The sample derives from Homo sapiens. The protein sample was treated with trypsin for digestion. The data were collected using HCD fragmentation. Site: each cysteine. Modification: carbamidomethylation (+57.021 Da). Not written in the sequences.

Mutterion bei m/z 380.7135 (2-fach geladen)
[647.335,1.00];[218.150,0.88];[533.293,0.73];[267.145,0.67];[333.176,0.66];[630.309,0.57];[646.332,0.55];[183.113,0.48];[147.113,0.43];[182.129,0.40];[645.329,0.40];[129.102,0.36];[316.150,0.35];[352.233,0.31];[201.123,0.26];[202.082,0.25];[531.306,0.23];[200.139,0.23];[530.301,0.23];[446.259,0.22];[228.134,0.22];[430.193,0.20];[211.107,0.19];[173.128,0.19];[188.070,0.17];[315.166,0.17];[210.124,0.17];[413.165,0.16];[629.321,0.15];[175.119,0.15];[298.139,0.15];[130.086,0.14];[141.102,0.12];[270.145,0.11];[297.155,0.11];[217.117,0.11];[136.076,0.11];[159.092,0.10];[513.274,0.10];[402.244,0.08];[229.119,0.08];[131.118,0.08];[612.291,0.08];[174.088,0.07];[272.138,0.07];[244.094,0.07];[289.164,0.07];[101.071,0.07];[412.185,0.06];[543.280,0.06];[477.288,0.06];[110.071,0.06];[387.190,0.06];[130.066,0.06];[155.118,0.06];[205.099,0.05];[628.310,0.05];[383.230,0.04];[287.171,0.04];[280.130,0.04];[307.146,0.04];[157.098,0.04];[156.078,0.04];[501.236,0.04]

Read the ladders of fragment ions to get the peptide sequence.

Precursor m/z = 380.7135, charge = 2+, neutral mass = 759.412 Da.

The y series is read from the C-terminus and starts from water plus a proton (19.018):
y1 147.113: +128.095 = K
y2 218.150: +71.037 = A
y3 333.176: +115.026 = D
y4 446.259: +113.083 = L/I
y5 533.293: +87.034 = S
y6 647.335: +114.042 = N
Beyond the last y ion, up to the whole peptide (MH+): 113.08 = L/I

b series | from N-terminus | start H+ (1.007):
b2 228.134: +227.127 = perhaps A + R, or L/I + N, or Q + V (order unknown)
b3 315.166: +87.032 = S
b5 543.280: +228.114 = perhaps D + L/I, or E + V (order unknown)
Remainder from the last b ion to MH+ minus water: 199.13 = perhaps A + K (order unknown)

LNSLDAK is the matched peptide, and its calculated mass is 759.413 Da. The mass differences alone cannot distinguish L from I.

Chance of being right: 99%
Explained peaks: y1-H2O (129.102), y1-NH3 (130.086), y1 (147.113), int. NS-CO (174.088), a2 (200.139), y2-NH3 (201.123), int. NS (202.082), b2-H2O (210.124), b2-NH3 (211.107), y2 (218.150), b2 (228.134), int. LD (229.119), a3 (287.171), b3-H2O (297.155), b3-NH3 (298.139), b3 (315.166), y3-NH3 (316.150), y3 (333.176), int. SLDA (387.190), int. NSLD (430.193), y4 (446.259), y5 (533.293), b5 (543.280), y6-H2O (629.321), y6-NH3 (630.309), y6 (647.335)